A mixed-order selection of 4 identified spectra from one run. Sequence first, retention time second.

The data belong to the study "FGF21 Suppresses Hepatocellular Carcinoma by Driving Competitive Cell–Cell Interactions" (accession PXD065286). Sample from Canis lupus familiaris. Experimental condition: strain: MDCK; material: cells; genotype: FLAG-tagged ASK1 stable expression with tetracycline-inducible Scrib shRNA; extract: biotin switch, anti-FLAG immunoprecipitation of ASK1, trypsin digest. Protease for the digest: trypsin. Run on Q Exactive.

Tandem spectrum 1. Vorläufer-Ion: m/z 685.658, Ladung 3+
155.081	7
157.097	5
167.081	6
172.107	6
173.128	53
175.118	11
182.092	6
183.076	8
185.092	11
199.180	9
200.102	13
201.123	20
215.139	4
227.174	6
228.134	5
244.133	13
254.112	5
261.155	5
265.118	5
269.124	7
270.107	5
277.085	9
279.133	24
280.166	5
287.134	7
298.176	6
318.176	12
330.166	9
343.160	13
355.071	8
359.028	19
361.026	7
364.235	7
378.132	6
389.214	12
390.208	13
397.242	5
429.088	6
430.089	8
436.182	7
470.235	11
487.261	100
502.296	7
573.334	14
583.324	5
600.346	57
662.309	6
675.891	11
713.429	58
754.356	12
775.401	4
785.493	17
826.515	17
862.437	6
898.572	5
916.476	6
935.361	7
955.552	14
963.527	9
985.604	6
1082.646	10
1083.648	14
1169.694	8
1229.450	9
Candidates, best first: {"TVEYDDETM[Oxidation]ELILPSGAR": 0.99}
Fragment annotation: y1 175.12, y4 390.21, y5 487.26, y5²⁺ 244.13, y6 600.35, y7 713.43, y8 826.52, y9 955.55, b2 201.12, b3 330.17, b10 1229.45, y5-NH3 470.24, y6-NH3 583.32, b8-H2O 935.36, a2 173.13, internal PS-CO 157.10, internal PS-H2O 167.08, internal PS 185.09, internal LI-CO 199.18, internal LI 227.17, internal M[Oxidation]E 277.09, internal LPS-H2O 280.17, internal LPS 298.18, internal ETM[Oxidation] 378.13
Looks chimeric with: QASPSIVIALAGNK (2+, m/z 684.90): b2 200.10, y2 261.16, b3 287.13, y3 318.18, y4 389.21, y5 502.30, y6 573.33, y9 898.57, y10 985.60, y12 1169.69
Eluted at 46.7 min

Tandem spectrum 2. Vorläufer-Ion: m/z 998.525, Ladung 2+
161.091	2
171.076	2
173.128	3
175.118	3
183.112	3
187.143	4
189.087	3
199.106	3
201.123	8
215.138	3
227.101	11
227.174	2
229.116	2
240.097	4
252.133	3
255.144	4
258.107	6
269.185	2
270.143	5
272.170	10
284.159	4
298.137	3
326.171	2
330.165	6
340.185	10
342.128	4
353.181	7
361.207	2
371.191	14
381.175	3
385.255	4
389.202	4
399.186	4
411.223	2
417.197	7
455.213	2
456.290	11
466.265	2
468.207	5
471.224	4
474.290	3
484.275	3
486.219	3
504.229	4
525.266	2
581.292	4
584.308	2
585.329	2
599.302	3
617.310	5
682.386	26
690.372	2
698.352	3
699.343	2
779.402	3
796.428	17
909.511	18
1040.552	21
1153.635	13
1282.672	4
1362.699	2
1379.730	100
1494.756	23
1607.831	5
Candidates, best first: {"LSSTLDPELMLNPEALPR": 0.99}
Fragment annotation: y1 175.12, y2 272.17, y3 385.26, y4 456.29, y5 585.33, y6 682.39, y7 796.43, y8 909.51, y9 1040.55, y10 1153.64, y11 1282.67, y12 1379.73, y12²⁺ 690.37, y13 1494.76, y14 1607.83, b2 201.12, b4 389.20, b6 617.31, y2-NH3 255.14, y7-NH3 779.40, y12-NH3 1362.70, b2-H2O 183.11, b3-H2O 270.14, b4-H2O 371.19, b5-H2O 484.28, b6-H2O 599.30, a2 173.13, a4 361.21, internal ST-CO 161.09, internal ST-H2O 171.08, internal TL-CO 187.14, internal ST 189.09, internal PE-CO 199.11, internal TL 215.14, internal PE 227.10, internal LD 229.12, internal PEA 298.14, internal LDP 326.17, internal TLD 330.17, internal PEL 340.19, internal DPE 342.13, internal PEAL 411.22, internal STLD 417.20, internal LDPE 455.21, internal PELM 471.22, internal PELML 584.31, internal PELMLN 698.35
Eluted at 67.8 min

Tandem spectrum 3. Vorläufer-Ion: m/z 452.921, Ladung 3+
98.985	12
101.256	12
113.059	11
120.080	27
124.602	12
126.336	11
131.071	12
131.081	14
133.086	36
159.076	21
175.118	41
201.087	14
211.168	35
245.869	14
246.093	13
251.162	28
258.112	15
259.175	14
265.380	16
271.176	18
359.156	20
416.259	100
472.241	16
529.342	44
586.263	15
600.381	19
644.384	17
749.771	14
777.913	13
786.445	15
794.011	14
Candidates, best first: {"TGEAIVDAALGALR": 0.99}
Fragment annotation: y1 175.12, y4 416.26, y5 529.34, y6 600.38, y8 786.45, b2 159.08, b4 359.16, b5 472.24, y2-NH3 271.18, a2 131.08, internal EA 201.09
Eluted at 66.9 min

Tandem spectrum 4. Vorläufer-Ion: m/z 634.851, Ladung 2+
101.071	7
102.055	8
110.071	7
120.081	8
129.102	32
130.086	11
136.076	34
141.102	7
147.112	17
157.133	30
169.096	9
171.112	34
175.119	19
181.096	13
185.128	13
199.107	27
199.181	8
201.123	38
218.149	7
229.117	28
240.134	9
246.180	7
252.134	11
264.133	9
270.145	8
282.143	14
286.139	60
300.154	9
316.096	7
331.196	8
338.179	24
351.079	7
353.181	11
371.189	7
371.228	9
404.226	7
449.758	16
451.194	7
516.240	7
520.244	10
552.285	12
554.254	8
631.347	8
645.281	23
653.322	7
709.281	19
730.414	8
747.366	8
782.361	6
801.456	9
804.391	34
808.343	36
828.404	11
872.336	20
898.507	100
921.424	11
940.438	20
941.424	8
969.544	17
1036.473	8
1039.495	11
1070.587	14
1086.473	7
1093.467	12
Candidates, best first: {"TPTAPAVNLAGTR": 0.99}
Fragment annotation: y1 175.12, y4 404.23, y6 631.35, y7 730.41, y8 801.46, y9 898.51, y9²⁺ 449.76, y10 969.54, y11 1070.59, b2 199.11, b3 300.15, b4 371.19, b2-H2O 181.10, b3-H2O 282.14, b4-H2O 353.18, a2 171.11, internal APA 240.13, internal PTA-H2O 252.13, internal PTA 270.15
Eluted at 26.9 min